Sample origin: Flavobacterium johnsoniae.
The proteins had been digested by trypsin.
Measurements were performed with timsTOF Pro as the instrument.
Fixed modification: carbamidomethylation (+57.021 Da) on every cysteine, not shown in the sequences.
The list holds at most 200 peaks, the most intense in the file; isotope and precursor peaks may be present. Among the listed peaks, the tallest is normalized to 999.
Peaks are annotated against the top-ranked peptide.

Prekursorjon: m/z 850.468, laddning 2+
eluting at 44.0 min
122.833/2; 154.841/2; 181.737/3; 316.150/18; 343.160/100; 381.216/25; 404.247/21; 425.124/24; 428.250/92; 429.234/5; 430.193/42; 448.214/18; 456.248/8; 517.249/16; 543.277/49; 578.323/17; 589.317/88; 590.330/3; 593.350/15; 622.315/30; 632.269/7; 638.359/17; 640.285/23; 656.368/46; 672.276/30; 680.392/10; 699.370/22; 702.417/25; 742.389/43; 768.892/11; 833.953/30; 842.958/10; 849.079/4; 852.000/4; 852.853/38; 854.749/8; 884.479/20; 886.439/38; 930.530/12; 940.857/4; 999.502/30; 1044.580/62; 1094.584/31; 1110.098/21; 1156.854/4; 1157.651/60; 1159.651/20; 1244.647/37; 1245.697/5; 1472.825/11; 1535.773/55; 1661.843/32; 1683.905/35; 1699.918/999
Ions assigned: 404.247 [y3 +KEK], 702.417 [y6 +IAN], 930.530 [y8 +DL], 1044.580 [y9 +N], 1157.651 [y10 +L], 343.160 [b3 +DLN], 456.248 [b4 +I], 543.277 [b5 +S], 656.368 [b6 +L], 638.359 [b6-H2O], 1094.584 [b10-NH3], 768.892 [b14-NH3(2+)], 428.250 [a4], 1699.918 [prec]
Suggested sequence: DLNISLNDLIANKEK (90%)
Modified residues: none
Chemical formula: C73H126N20O26
Monoisotopic mass: 1698.9152 Da
Explained intensity: 64%
Bond coverage: 7 of 14
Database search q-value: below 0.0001
Species: Flavobacterium johnsoniae
Precursor neutral mass: 1698.921 Da